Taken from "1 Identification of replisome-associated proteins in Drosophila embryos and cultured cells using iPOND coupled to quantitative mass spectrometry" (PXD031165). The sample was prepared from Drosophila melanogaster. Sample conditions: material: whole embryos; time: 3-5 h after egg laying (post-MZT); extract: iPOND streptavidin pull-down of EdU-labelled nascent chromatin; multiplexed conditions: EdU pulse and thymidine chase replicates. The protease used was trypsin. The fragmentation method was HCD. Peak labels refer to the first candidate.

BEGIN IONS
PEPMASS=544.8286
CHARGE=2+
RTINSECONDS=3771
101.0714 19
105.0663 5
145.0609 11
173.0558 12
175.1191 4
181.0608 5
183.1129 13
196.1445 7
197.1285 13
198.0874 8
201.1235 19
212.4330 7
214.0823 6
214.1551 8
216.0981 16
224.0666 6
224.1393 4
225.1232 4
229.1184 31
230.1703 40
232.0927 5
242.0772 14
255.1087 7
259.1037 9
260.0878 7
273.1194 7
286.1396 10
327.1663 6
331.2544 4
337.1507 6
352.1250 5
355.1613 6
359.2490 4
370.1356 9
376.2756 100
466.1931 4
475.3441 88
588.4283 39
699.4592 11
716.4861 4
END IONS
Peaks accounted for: y1 +K(tmt) at 376.2756, y2 +V at 475.3441, y3 +L at 588.4283, y4 +Q at 716.4861, b2 +LD at 229.1184, b3 +G at 286.1396, y1-NH3 at 359.2490, y4-NH3 at 699.4592, b4-H2O at 355.1613, a2 at 201.1235, GS internal at 145.0609, DG internal at 173.0558, SQ-H2O internal at 198.0874, SQ internal at 216.0981, DGS-H2O internal at 242.0772, GSQ-H2O internal at 255.1087, DGS internal at 260.0878, GSQ internal at 273.1194, Q immonium at 101.0714, tag ion at 230.1703
Top hit: LDGSQLVK(tmt) - near certain, 99%
Modifications: a TMT 6/10/11-plex tag on K8 | Formula: C45[13C]4H86N11[15N]O15 | Precursor error: -1.3 ppm | Backbone bonds with an ion: 6 of 7 | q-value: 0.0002 | Neutral mass: 1087.643 Da | Stretches of unproven order: L1-D2